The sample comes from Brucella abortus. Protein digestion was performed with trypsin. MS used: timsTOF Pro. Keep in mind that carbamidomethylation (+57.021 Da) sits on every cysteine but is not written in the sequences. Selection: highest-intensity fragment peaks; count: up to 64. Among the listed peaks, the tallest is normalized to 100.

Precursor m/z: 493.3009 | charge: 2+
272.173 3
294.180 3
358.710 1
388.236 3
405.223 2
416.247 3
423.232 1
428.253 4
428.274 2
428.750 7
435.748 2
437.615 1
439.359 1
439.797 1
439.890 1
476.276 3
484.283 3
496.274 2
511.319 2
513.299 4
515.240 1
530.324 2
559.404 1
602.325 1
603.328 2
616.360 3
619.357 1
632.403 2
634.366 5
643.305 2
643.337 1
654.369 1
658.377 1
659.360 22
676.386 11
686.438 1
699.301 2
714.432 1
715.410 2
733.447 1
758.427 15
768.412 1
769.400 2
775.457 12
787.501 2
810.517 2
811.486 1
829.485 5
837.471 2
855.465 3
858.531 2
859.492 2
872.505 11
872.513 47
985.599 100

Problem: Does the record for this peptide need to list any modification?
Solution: The answer is no.

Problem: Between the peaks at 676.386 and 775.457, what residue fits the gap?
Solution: A difference of 99.071 is observed; it matches valine (V), residue mass 99.068.

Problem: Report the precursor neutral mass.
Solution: 984.587 Da, from (m/z − 1.00728) × 2.

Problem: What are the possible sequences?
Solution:
1. LPVFTRPR (prob. 0.99)

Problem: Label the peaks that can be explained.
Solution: 272.17 (y2), 388.24 (y6^2+), 405.22 (FTR internal), 428.27 (y3), 658.38 (y5-H2O), 659.36 (y5-NH3), 676.39 (y5), 686.44 (a6), 714.43 (b6), 758.43 (y6-NH3), 775.46 (y6), 811.49 (b7), 872.51 (y7), 985.60 (parent)

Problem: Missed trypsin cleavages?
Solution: It has none.

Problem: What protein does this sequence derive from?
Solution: Molybdopterin molybdenumtransferase (moeA, Q57CZ6), residues 168 to 175.